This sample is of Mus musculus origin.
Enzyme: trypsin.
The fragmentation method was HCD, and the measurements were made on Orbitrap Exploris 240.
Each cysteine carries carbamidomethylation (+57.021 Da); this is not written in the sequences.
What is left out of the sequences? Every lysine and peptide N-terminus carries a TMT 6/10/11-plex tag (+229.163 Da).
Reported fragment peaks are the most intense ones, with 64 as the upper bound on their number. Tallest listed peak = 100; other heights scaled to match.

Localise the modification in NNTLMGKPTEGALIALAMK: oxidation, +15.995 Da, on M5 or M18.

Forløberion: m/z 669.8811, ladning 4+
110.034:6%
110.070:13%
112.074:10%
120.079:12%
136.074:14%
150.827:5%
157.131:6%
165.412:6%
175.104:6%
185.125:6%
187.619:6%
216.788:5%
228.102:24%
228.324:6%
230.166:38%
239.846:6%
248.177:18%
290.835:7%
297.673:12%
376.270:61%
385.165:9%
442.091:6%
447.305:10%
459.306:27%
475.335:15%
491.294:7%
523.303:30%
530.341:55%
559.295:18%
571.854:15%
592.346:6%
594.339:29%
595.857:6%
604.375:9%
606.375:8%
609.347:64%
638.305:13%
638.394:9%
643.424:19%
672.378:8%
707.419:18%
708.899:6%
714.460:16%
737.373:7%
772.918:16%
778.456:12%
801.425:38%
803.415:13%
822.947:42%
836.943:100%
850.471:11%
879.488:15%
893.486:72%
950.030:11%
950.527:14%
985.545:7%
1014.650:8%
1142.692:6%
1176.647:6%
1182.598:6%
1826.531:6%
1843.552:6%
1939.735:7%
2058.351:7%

M18, not M5, is consistent with b7^2 at 609.347, b12^2 at 836.943 and b13^2 at 893.486. The site is M18, and the peptide is written NNTLMGKPTEGALIALAM[+15.9949]K.

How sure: firm, 99%
Peak assignments:
376.270 y1
523.303 y2
594.339 y3
297.673 y3^2
707.419 y4
778.456 y5
559.295 b3
672.378 b4
803.415 b5
609.347 b7^2
772.918 b10^2
801.425 b11^2
836.943 b12^2
893.486 b13^2
950.030 b14^2
985.545 b15^2
459.306 y2-CH4SO
530.341 y3-CH4SO
643.424 y4-CH4SO
714.460 y5-CH4SO
157.131 internal-AL-CO
185.125 internal-AL
385.165 internal-PTEG
230.166 cleaved tag
950.527 b14^2 13C